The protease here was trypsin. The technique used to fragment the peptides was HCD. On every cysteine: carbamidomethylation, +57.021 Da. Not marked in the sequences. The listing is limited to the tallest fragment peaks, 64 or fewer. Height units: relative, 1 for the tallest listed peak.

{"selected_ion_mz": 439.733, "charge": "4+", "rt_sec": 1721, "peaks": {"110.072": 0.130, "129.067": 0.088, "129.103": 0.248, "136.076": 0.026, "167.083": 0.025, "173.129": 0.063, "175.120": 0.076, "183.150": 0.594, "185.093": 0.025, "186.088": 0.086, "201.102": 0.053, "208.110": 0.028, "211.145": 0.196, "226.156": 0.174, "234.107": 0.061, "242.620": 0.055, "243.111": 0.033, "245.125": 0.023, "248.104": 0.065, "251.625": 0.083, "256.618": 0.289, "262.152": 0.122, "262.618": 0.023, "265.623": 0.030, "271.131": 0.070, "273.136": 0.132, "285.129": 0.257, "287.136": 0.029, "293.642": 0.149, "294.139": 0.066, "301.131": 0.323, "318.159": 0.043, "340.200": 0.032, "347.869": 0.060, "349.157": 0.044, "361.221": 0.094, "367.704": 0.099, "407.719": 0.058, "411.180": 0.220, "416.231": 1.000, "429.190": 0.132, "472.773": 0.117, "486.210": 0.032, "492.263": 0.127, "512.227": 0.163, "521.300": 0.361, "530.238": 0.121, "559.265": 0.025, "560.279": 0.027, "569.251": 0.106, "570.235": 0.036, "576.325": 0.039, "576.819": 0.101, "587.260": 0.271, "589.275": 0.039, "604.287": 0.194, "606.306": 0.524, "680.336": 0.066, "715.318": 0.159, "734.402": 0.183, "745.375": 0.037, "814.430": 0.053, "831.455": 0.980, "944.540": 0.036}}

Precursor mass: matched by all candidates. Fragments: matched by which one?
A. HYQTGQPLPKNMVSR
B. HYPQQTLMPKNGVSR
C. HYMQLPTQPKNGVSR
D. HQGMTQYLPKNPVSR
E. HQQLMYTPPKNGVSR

HYQTGQPLPKNMVSR (A).

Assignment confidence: very strong
Fragment annotation:
175.120: y1+
262.152: y2+
361.221: y3+
492.263: y4+
606.306: y5+
734.402: y6+
367.704: y6++
831.455: y7+
416.231: y7++
944.540: y8+
472.773: y8++
521.300: y9++
347.869: y9+++
301.131: b2+
429.190: b3+
530.238: b4+
265.623: b4++
587.260: b5+
715.318: b6+
245.125: y2-NH3+
589.275: y5-NH3+
814.430: y7-NH3+
407.719: y7-NH3++
576.325: y10-H2O++
576.819: y10-NH3++
411.180: b3-H2O+
512.227: b4-H2O+
256.618: b4-H2O++
569.251: b5-H2O+
570.235: b5-NH3+
285.129: b5-H2O++
349.157: b6-H2O++
273.136: a2+
559.265: a5+
183.150: internal PL-CO
186.088: internal GQ
211.145: internal PL
226.156: internal PK
287.136: internal QTG
340.200: internal PKN
110.072: imm H
136.076: imm Y